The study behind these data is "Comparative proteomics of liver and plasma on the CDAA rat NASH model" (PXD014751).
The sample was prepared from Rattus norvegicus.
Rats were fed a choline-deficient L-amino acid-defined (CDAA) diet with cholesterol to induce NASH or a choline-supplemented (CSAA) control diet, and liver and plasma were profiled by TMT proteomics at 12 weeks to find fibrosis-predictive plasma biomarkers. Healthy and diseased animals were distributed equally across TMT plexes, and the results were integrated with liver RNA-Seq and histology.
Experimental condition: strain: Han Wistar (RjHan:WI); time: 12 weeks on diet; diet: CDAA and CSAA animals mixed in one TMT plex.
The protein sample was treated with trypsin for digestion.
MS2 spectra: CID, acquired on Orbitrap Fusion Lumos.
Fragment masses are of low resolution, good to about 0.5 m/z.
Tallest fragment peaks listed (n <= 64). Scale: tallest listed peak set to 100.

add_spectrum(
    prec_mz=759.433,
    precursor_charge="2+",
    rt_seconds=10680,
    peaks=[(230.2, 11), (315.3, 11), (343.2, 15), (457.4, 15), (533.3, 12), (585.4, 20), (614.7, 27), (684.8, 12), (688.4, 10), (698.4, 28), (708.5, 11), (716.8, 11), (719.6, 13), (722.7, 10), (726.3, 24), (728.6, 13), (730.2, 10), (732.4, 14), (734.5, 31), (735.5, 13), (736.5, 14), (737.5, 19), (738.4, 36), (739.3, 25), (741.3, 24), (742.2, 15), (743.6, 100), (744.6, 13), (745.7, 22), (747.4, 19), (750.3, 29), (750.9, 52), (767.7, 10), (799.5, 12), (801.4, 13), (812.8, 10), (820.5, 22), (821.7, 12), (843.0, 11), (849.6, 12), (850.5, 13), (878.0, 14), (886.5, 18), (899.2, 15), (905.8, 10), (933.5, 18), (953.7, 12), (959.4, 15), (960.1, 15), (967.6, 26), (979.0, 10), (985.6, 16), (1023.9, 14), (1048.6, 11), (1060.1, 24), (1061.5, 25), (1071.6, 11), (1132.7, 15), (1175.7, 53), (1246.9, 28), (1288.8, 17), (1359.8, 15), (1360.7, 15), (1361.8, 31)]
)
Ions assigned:
1175.7 → y10
750.9 → parent-H2O²⁺
698.4 → b4
967.6 → b7-H2O
1061.5 → y9
820.5 → y7
585.4 → b3
933.5 → y8
886.5 → b6
985.6 → b7
457.4 → b2
343.2 → b1
1132.7 → b8
719.6 → y6
533.3 → y4
799.5 → b5
315.3 → a1
Putative peptide: (tmt)-LNQLTSVFNPR
How sure: very high
Mods: a TMT 6/10/11-plex tag on the N-terminus
Calculated monoisotopic mass: 1516.8565 Da
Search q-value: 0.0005
Neutral mass: 1516.851 Da
Cleavage: one end was not made by the enzyme
Order not shown by the fragments: N9-R11